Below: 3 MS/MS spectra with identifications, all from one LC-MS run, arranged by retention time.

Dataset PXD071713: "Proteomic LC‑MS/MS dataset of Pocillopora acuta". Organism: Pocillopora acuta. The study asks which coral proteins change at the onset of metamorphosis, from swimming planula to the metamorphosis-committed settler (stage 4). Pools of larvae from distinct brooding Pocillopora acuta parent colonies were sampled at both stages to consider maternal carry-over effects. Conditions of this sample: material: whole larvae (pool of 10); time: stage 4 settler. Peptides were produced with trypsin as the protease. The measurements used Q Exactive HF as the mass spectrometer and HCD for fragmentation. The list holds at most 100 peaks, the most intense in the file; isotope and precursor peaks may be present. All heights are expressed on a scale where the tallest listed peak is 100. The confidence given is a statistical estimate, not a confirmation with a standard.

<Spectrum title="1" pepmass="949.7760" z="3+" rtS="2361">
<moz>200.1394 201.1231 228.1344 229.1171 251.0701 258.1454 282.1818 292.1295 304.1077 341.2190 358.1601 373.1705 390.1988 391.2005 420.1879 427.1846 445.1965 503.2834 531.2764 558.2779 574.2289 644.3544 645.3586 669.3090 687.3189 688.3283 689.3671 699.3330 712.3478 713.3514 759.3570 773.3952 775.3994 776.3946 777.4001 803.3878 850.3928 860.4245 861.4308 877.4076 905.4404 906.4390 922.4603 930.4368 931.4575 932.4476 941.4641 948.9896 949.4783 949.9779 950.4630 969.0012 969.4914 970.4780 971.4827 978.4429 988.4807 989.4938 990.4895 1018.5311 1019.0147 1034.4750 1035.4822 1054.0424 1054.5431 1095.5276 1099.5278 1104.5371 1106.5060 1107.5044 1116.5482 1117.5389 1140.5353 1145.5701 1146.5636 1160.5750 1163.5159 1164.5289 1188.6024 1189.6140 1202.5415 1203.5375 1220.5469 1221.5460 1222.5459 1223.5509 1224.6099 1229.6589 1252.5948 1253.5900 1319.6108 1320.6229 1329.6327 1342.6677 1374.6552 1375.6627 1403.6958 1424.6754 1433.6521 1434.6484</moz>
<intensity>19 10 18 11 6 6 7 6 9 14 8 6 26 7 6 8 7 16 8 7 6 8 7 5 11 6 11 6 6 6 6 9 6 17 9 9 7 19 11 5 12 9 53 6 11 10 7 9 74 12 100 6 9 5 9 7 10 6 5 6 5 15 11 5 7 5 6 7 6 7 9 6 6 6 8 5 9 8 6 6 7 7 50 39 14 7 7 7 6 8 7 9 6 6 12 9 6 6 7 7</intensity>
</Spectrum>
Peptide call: LDESLEYQQFSANVGEEESWINEK isolated at M+3
Match probability: 98%
Assignments: 390.1988 (y3), 503.2834 (y4), 689.3671 (y5), 776.3946 (y6), 905.4404 (y7), 1034.4750 (y8), 1163.5159 (y9), 1220.5469 (y10), 1319.6108 (y11), 1433.6521 (y12), 229.1171 (b2), 358.1601 (b3), 445.1965 (b4), 558.2779 (b5), 687.3189 (b6), 850.3928 (b7), 978.4429 (b8), 1106.5060 (b9), 1253.5900 (b10), 258.1454 (y2-H2O), 373.1705 (y3-NH3), 759.3570 (y6-NH3), 1202.5415 (y10-H2O), 1203.5375 (y10-NH3), 427.1846 (b4-H2O), 669.3090 (b6-H2O), 201.1231 (a2), 420.1879 (int(YQQ)), 391.2005 (y3 isotope), 688.3283 (b6 isotope), 777.4001 (y6 isotope), 906.4390 (y7 isotope), 1035.4822 (y8 isotope), 1107.5044 (b9 isotope), 1164.5289 (y9 isotope), 1221.5460 (y10 isotope), 1222.5459 (y10 2nd isotope), 1223.5509 (y10 3rd isotope), 1320.6229 (y11 isotope), 1434.6484 (y12 isotope)

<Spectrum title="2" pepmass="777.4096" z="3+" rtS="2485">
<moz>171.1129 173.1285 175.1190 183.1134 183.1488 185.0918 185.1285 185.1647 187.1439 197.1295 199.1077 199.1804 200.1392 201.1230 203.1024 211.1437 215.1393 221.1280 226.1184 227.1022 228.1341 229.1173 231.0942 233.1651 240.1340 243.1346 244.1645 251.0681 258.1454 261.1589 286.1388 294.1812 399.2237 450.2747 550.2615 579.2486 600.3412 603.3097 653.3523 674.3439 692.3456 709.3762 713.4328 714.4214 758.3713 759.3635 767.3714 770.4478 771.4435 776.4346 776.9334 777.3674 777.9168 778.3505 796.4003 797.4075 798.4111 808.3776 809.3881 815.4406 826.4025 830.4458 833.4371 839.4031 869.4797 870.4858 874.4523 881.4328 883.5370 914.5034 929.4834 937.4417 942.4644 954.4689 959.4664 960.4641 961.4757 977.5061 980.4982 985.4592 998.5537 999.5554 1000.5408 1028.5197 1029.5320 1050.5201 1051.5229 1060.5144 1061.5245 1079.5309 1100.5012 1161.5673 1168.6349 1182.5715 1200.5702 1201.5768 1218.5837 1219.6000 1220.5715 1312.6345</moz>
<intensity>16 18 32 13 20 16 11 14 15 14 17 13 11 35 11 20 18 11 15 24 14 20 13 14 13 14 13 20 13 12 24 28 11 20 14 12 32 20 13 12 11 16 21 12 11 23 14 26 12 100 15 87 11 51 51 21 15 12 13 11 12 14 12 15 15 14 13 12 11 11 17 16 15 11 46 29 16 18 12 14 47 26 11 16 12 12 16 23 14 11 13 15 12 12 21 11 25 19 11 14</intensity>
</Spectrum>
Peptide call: KDVGTVIGIDLGTTYSC[+57.0215]VGVFK isolated at M+1
Match probability: 99%
Assignments: 294.1812 (y2), 197.1295 (y3^2+), 450.2747 (y4), 709.3762 (y6), 796.4003 (y7), 959.4664 (y8), 1060.5144 (y9), 1161.5673 (y10), 1218.5837 (y11), 600.3412 (b6), 713.4328 (b7), 770.4478 (b8), 883.5370 (b9), 998.5537 (b10), 692.3456 (y6-NH3), 1200.5702 (y11-H2O), 226.1184 (b2-H2O), 227.1022 (b2-NH3), 240.1340 (int(VGT-H2O)), 258.1454 (int(VGT)), 286.1388 (int(GID)), 399.2237 (int(IGID)), 797.4075 (y7 isotope), 798.4111 (y7 2nd isotope), 960.4641 (y8 isotope), 961.4757 (y8 2nd isotope), 999.5554 (b10 isotope), 1061.5245 (y9 isotope), 1201.5768 (y11-H2O isotope)

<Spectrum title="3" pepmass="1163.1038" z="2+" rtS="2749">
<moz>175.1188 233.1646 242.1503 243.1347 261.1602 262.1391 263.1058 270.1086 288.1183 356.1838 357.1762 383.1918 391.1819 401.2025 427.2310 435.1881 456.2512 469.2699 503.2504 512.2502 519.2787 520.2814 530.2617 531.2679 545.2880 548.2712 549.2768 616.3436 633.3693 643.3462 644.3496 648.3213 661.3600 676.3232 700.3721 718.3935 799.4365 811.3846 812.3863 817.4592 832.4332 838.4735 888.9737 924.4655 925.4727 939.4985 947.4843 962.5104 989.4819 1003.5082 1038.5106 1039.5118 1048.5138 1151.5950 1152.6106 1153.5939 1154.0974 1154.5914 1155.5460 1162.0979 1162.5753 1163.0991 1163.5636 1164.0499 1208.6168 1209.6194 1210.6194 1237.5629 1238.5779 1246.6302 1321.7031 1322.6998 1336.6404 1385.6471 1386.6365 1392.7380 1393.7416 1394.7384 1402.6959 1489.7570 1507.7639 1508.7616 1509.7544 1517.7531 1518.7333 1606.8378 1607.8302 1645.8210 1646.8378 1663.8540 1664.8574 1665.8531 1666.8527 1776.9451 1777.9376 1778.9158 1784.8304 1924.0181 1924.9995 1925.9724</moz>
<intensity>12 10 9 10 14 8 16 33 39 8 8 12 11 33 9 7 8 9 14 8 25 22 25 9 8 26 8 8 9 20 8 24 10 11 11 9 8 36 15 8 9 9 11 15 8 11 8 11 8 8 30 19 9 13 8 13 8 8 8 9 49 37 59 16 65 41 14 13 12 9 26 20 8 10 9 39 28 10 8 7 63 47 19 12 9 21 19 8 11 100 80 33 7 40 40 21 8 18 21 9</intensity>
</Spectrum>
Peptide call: GTELFLGVDALGLNIYEKEDK isolated at M+1
Match probability: 99%
Assignments: 262.1391 (y2), 391.1819 (y3), 519.2787 (y4), 648.3213 (y5), 811.3846 (y6), 924.4655 (y7), 1038.5106 (y8), 1151.5950 (y9), 1208.6168 (y10), 1321.7031 (y11), 1392.7380 (y12), 1507.7639 (y13), 1606.8378 (y14), 1663.8540 (y15), 832.4332 (y15^2+), 1776.9451 (y16), 888.9737 (y16^2+), 1924.0181 (y17), 962.5104 (y17^2+), 288.1183 (b3), 401.2025 (b4), 548.2712 (b5), 661.3600 (b6), 1003.5082 (b10), 1489.7570 (y13-H2O), 1646.8378 (y15-NH3), 270.1086 (b3-H2O), 383.1918 (b4-H2O), 530.2617 (b5-H2O), 643.3462 (b6-H2O), 700.3721 (b7-H2O), 799.4365 (b8-H2O), 1153.5939 (precursor-H2O^2+), 233.1646 (int(LF-CO)), 242.1503 (int(ALG)), 243.1347 (int(EL)), 261.1602 (int(LF)), 357.1762 (int(DALG)), 520.2814 (y4 isotope), 531.2679 (b5-H2O isotope), 549.2768 (b5 isotope), 644.3496 (b6-H2O isotope), 812.3863 (y6 isotope), 925.4727 (y7 isotope), 1039.5118 (y8 isotope), 1154.0974 (precursor-H2O^2+ isotope), 1154.5914 (precursor-H2O^2+ 2nd isotope), 1209.6194 (y10 isotope), 1210.6194 (y10 2nd isotope), 1322.6998 (y11 isotope), 1393.7416 (y12 isotope), 1394.7384 (y12 2nd isotope), 1508.7616 (y13 isotope), 1509.7544 (y13 2nd isotope), 1607.8302 (y14 isotope), 1664.8574 (y15 isotope), 1665.8531 (y15 2nd isotope), 1666.8527 (y15 3rd isotope), 1777.9376 (y16 isotope)